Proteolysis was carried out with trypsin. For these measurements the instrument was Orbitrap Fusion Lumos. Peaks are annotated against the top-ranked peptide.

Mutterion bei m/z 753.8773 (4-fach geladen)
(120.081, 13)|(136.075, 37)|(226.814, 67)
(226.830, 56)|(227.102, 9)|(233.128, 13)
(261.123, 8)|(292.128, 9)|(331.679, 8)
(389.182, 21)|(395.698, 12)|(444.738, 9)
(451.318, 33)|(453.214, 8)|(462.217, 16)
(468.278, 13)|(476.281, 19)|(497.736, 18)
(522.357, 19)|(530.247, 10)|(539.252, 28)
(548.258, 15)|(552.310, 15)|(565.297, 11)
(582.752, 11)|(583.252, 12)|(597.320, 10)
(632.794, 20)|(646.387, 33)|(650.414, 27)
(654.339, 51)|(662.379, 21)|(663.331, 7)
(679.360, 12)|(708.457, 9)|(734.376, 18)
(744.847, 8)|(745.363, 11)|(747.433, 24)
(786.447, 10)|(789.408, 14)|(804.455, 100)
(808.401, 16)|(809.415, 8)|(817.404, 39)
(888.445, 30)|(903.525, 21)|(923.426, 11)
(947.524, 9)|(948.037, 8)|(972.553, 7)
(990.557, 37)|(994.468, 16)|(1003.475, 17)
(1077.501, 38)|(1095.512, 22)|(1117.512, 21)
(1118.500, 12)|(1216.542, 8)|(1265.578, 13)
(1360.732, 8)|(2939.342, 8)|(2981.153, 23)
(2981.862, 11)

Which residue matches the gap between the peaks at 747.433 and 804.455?
Delta = 57.022; match: glycine (G) (residue mass 57.021).

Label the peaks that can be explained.
y4 (476.281) | y6 +GI (646.387) | y7 +T (747.433) | y8 +G (804.455) | y9 +V (903.525) | y10 +S (990.557) | b1 +(tmtpro)-Y (468.278) | b2 +E (597.320) | b3 +G (654.339) | b4 +Y (817.404) | b5 +A (888.445) | b6 +D (1003.475) | b7 +N (1117.512) | y8-H2O (786.447) | y10-H2O (972.553) | y13-H2O (1360.732) | a4 (789.408) | internal GYA (292.128) | internal PYQ (389.182) | imm(F) (120.081) | imm(Y) (136.075)

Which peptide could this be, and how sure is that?
(tmtpro)-YEGYADNFQLEPYQSVGTGISITR
Estimated confidence: 0.99

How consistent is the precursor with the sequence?
The error is -1.2 ppm, given a calculated m/z of 753.8782.

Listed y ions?
y4, y6, y7, y8, y9 and y10.

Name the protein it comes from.
Uncharacterized protein (Bd3000, Q6MIZ4), residues 283 to 306.

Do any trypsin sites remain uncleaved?
No site was missed.